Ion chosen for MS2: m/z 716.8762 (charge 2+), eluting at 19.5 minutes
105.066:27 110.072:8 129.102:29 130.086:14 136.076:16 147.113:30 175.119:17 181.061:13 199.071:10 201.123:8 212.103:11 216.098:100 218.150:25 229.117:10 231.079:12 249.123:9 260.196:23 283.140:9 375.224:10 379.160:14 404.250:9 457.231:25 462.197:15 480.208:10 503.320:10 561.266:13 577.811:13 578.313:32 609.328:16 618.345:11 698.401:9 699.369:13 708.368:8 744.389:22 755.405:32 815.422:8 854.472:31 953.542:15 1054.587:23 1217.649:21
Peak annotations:
- 216.098: b2
- 755.405: y7
- 854.472: y8
- 147.113: y1
- 129.102: y1-H2O
- 218.150: y2
- 1054.587: y10
- 1217.649: y11
- 609.328: y11++
- 136.076: Y immonium
- 462.197: b4-H2O
- 953.542: y9
- 130.086: y1-NH3
- 379.160: b3
- 561.266: b5-H2O
- 618.345: y6
- 480.208: b4
- 503.320: y5
- 199.071: b2-NH3
- 404.250: y4
- 110.072: H immonium
- 708.368: precursor-NH3++
- 201.123: y2-NH3
Top candidate: SQYTVVHDVSVAK, 99%
Molecular formula: C63H101N17O21; Precursor error: +1.4 ppm; Intensity explained: 64%; Bond coverage: 10 of 12; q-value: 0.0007; Residues the ladder does not order: S1-Q2, S10-V11

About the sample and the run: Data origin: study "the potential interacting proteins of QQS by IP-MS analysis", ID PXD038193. The biological source of the sample is Arabidopsis thaliana. The digesting enzyme was trypsin. Peptides were fragmented with HCD and the spectra were recorded on LTQ.